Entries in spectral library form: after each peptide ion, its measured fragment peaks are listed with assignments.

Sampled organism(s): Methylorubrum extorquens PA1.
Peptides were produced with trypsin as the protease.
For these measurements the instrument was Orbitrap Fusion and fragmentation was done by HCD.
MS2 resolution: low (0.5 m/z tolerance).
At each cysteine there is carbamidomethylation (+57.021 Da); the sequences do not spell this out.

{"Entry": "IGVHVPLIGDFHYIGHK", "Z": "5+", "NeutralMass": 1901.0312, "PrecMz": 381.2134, "peak_list": {"620.3": 36, "618.3": 37, "617.4": [53, "y5"], "603.4": [41, "b6"], "538.0": 29, "537.3": [37, "y9++"], "528.5": 35, "506.3": [29, "b5"], "490.4": 45, "471.2": 33, "457.2": 34, "454.3": [32, "y4"], "451.4": 43, "407.2": [54, "b4"], "393.2": 75, "391.2": 44, "379.2": 52, "377.5": 46, "363.1": 49, "362.2": 58, "344.9": 45, "341.2": [46, "y3"], "323.2": 32, "294.1": 98, "288.3": 82, "286.1": 31, "285.1": 55, "276.3": 68, "237.1": 37, "209.1": 45, "195.0": 44, "183.1": 66, "178.2": 32, "173.0": 42, "147.1": [45, "y1"], "130.2": 42, "129.3": 62, "120.1": [71, "Imm-F"], "115.1": 66, "110.2": [100, "Imm-H"]}}
Estimated confidence: very high

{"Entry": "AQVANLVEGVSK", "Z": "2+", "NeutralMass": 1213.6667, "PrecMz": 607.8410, "peak_list": {"1126.8": 8, "1027.6": 8, "1026.6": 7, "1025.5": 7, "1015.7": [35, "y10"], "917.6": [15, "y9 M+1"], "916.6": [52, "y9"], "846.6": [7, "y8 M+1"], "845.5": [27, "y8"], "744.6": 5, "731.5": [7, "y7"], "668.3": 6, "618.3": [22, "y6"], "601.3": [11, "y6-NH3"], "599.5": 10, "590.4": 10, "582.1": 5, "573.6": 8, "563.4": [7, "y11-H2O++"], "531.5": 8, "519.3": [18, "y5"], "509.2": 5, "494.8": 6, "467.3": [10, "b5-NH3"], "390.2": [13, "y4"], "370.4": [9, "b4"], "353.2": [11, "b4-NH3"], "327.2": 6, "300.2": 5, "299.2": [33, "b3"], "254.1": 7, "244.0": 11, "234.1": [13, "y2"], "201.2": 9, "200.1": [100, "b2"], "183.1": [47, "b2-NH3"], "172.1": [6, "a2"], "166.0": 10, "147.2": [5, "y1"], "129.3": [8, "y1-H2O"]}}
Estimated confidence: very high

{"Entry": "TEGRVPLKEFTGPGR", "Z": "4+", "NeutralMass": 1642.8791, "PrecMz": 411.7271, "peak_list": {"786.3": 26, "764.5": 30, "676.9": 27, "653.6": 28, "652.4": 37, "635.3": [31, "y6 M+1"], "634.4": [59, "y6"], "620.4": 31, "604.5": 52, "556.4": 39, "523.3": 36, "515.2": [39, "y14+++"], "488.3": [28, "y5 M+1"], "487.3": [67, "y5"], "472.0": [32, "y13+++ or b13+++"], "466.4": 32, "462.4": 46, "451.3": 28, "446.3": [33, "y8++"], "424.2": 38, "405.3": 28, "393.7": 28, "387.5": 46, "386.2": [82, "y4"], "369.6": 67, "329.2": [57, "y3"], "312.1": 36, "308.4": 34, "285.2": 33, "242.4": 27, "232.1": [30, "y2"], "183.2": 27, "175.2": [64, "y1"], "171.1": 28, "169.1": 35, "165.0": 33, "143.2": 65, "140.2": 29, "129.2": 100, "120.2": [38, "Imm-F"]}}
Estimated confidence: very high